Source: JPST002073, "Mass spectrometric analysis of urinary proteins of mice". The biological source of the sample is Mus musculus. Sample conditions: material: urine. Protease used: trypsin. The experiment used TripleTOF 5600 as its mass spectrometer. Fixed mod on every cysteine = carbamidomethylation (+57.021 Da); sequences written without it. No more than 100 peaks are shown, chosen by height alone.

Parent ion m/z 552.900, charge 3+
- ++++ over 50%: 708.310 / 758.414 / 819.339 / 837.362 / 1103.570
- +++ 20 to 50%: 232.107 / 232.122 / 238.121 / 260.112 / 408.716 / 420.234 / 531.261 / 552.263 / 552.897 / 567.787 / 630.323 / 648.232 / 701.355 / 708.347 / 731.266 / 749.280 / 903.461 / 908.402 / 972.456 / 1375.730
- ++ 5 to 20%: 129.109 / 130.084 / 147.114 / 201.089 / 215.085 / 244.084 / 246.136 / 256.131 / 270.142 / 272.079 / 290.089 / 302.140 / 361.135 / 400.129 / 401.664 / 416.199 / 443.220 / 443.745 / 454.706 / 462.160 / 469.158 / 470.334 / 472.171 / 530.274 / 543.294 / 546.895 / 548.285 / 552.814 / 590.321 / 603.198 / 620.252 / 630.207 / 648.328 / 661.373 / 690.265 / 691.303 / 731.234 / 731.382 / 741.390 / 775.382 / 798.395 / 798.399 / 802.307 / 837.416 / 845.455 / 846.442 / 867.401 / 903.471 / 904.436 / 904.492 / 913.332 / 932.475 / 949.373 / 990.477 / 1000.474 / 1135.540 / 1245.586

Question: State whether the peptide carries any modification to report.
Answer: No, nothing to report.

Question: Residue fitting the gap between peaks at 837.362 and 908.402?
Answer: Subtraction gives 71.040, which matches the residue mass of alanine (A) (71.037).

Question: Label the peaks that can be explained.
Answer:
y1-NH3 130.084
y1 147.114
a2 232.107
b2 260.112
y3 420.234
y7 2+ 454.706
b4 462.160
y4-H2O 530.274
y4-NH3 531.261
precursor-H2O 3+ 546.895
y4 548.285
precursor 3+ 552.897
b6-H2O 630.207
b6 648.232
y5-NH3 691.303
y5 708.310
b7-H2O 731.266
b7 749.280
b8-H2O 802.307
y6-H2O 819.339
y6 837.362
y7 908.402
b9 949.373

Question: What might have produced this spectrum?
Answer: CVSDGETAECQCLK
P(correct): 90%

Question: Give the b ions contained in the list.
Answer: b2, b4, b6, b7 and b9.

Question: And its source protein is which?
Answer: Pro-epidermal growth factor (Egf, P01132), residues 853 to 866.